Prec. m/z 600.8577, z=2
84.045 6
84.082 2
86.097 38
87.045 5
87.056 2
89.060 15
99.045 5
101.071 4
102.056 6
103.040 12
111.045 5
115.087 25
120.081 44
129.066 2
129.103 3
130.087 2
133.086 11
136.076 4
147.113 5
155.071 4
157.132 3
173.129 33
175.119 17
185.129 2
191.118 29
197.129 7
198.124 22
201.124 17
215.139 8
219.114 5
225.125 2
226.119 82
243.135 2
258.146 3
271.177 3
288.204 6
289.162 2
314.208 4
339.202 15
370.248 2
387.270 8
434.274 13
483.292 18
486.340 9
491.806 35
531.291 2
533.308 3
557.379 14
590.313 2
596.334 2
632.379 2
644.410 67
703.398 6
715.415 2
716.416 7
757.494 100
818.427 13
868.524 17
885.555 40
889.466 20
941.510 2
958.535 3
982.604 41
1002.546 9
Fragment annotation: 175.119 y1 +R | 288.204 y2 +L | 387.270 y3 +V | 486.340 y4 +V | 557.379 y5 +A | 644.410 y6 +S | 757.494 y7 +L | 885.555 y8 +Q | 982.604 y9 +P | 491.806 y9²⁺ | 219.114 b2 +AF | 271.177 y2-NH3 | 370.248 y3-NH3 | 868.524 y8-NH3 | 434.274 y8-H2O²⁺ | 483.292 y9-NH3²⁺ | 191.118 a2 | 173.129 int LS-CO | 198.124 int PQ-CO | 201.124 int LS | 226.119 int PQ | 258.146 int SAV | 339.202 int PQL | 84.045 immonium Q-NH3 | 86.097 immonium L/I | 101.071 immonium Q | 120.081 immonium F
Peptide candidates:
  AFPQLSAVVLR 0.99
Monoisotopic mass: 1199.7026 Da; Error: -1.5 ppm; Bond coverage: 9 of 10; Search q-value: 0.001; Neutral mass: 1199.701 Da; Order not fixed by the main ion series: A1-F2

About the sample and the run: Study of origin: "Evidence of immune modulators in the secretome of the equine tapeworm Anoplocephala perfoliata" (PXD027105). Conditions of this sample: organism: Anoplocephala perfoliata; material: excretory-secretory products (culture supernatant of adult worms); medium: supplemented DMEM; time: 5 h in vitro maintenance. Protease: trypsin. Instrument of acquisition: Q Exactive HF.